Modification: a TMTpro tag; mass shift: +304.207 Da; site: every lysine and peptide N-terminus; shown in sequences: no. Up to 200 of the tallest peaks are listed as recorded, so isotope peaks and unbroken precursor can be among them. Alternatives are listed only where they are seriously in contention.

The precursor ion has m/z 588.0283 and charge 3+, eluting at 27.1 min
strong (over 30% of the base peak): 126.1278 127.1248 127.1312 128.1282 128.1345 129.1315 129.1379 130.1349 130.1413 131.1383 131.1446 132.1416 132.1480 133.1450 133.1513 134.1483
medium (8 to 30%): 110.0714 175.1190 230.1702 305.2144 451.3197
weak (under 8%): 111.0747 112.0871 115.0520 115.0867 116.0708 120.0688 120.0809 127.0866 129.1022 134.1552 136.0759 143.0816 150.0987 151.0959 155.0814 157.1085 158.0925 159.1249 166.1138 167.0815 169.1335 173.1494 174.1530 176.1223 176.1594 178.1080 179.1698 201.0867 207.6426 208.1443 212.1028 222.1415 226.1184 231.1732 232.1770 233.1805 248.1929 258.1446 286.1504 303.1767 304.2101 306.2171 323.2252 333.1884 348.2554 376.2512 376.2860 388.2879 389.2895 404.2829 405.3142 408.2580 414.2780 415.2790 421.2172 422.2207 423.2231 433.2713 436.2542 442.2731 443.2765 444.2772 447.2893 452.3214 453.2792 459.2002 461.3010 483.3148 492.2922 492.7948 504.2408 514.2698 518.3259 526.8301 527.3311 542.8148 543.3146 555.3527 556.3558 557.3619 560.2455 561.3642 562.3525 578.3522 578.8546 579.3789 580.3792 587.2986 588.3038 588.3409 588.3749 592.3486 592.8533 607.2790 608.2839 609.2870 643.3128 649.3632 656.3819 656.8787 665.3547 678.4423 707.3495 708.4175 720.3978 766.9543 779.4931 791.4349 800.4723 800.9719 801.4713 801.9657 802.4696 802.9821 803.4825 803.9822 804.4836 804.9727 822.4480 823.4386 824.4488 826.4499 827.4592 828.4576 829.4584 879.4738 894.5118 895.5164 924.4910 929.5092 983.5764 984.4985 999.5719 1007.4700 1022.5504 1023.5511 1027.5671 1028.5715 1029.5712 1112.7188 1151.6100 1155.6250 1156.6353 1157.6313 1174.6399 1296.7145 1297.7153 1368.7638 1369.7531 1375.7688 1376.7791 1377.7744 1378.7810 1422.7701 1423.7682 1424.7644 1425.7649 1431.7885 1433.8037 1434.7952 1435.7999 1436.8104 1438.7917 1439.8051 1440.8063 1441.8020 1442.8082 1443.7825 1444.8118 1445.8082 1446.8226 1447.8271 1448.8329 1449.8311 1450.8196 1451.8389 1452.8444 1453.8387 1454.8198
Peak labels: y1 451.32, y2 579.38, y3 678.44, y4 779.49, y5 894.51, b1 436.25, b3 983.58, b3++ 492.29, b4++ 542.81, b5++ 592.35, b6++ 656.38, y2-H2O 561.36, y2-NH3 562.35, a1 408.26, whole tag 305.21, reporter ion 126.13, reporter ion 127.12, reporter ion 127.13, reporter ion 128.13, reporter ion 128.13, reporter ion 129.13, reporter ion 129.14, reporter ion 130.13, reporter ion 130.14, reporter ion 131.14, reporter ion 131.14, reporter ion 132.14, reporter ion 132.15, reporter ion 133.15, reporter ion 133.15, reporter ion 134.15, reporter ion 134.16, whole tag 13C 306.22, y1 13C 452.32, b3++ 13C 492.79, b4++ 13C 543.31, y2 13C 580.38, b5++ 13C 592.85, b6++ 13C 656.88, y5 13C 895.52
Match: MKDTVQK (90%)
PTMs: only the fixed ones; Monoisotopic mass: 1761.0640 Da; Intensity explained: 84%; Cleavages seen: 6 of 6; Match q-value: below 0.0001; Precursor neutral mass: 1761.063 Da; Order not shown by the fragments: none

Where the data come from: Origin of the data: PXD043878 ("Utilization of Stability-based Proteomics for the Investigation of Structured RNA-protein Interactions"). Taxonomy: Homo sapiens. Sample details: strain: LNCaP; material: nuclear lysate. Digest: trypsin. Instrument: Orbitrap Exploris 480; fragmentation: HCD.